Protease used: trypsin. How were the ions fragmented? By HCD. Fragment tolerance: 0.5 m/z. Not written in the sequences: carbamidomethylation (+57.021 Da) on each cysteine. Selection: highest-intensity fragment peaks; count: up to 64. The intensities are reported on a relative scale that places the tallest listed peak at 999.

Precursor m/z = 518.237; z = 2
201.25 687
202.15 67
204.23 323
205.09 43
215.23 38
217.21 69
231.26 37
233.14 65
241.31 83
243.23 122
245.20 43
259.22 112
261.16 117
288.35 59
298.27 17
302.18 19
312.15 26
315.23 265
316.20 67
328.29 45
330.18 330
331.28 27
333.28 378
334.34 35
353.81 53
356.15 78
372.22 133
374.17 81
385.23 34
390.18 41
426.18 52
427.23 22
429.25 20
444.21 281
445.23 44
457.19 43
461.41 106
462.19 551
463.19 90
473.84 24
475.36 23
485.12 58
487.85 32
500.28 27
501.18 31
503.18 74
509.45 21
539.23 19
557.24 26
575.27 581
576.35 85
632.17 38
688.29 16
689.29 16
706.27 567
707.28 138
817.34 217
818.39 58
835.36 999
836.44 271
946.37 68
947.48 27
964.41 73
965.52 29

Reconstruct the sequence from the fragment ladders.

The precursor's neutral mass is 1034.459 Da, given m/z 518.237 and charge 2+.

y series read C-terminus first; origin at water plus a proton (19.018):
y2 204.23: +185.21 = a gap (could be A + N, or G + K/Q, in either order)
y3 333.28: +129.05 = E
y4 462.19: +128.91 = E
y5 575.27: +113.08 = L/I
y6 706.27: +131.00 = M
y7 835.36: +129.09 = E
y8 964.41: +129.05 = E
Interval from the last y ion to the full peptide (MH+): 71.06 = A

Stepping through the b ions from the N-terminus, beginning from a proton (1.007):
b2 201.25: +200.24 = a gap (could be A + E, or L/I + S, or T + V, in either order)
b3 330.18: +128.93 = E
b4 461.41: +131.23 = M

Reading, N- to C-terminus: AEEMLEE(185.21 Da) (unresolved stretches are given as masses). L = Leu or Ile.

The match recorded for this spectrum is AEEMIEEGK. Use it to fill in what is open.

- GK: calculated 185.116, observed 185.21
Whole peptide: calculated 1034.459 Da, measured 1034.459.

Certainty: 0.99
Fragment assignments: b2 at 201.25, y2 at 204.23, a3 at 302.18, b3-18 at 312.15, y3-18 at 315.23, b3 at 330.18, y3 at 333.28, y6^2 at 353.81, y4-18 at 444.21, b4 at 461.41, y4 at 462.19, y4 iso1 at 463.19, y5 at 575.27, y5 iso1 at 576.35, y6-18 at 688.29, y6 at 706.27, y6 iso1 at 707.28, y7-18 at 817.34, y7 at 835.36, y7 iso1 at 836.44, y8-18 at 946.37, y8 at 964.41, y8 iso1 at 965.52